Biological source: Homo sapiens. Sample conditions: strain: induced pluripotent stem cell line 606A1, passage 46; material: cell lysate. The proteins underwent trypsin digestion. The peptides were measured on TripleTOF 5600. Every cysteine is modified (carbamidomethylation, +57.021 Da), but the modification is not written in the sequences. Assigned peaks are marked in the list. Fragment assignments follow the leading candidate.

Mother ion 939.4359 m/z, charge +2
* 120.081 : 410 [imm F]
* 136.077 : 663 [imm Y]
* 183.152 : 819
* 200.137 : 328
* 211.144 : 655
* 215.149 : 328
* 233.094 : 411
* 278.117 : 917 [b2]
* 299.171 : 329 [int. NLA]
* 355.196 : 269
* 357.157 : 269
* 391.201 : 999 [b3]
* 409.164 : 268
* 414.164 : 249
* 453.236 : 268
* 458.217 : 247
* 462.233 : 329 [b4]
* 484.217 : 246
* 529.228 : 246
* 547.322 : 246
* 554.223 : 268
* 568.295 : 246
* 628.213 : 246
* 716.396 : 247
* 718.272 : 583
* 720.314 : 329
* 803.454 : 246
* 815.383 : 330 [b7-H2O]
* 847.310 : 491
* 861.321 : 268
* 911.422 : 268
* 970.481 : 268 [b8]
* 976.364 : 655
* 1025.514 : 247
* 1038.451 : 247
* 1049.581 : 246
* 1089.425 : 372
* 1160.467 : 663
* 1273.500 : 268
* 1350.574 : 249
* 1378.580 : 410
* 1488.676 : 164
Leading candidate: YNLAIEEHCTFGDPIV [probable]
Chemical formula: C84H124N20O27S
Error: -5.0 ppm
Intensity explained: 27%
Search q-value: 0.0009
Source protein: Cathepsin Z (CTSZ, Q9UBR2)
Location: 288-303
Protein's organism: Homo sapiens
Measured neutral mass: 1876.857 Da
Order not fixed by the main ion series: Y1-N2, I5-H8, C9-V16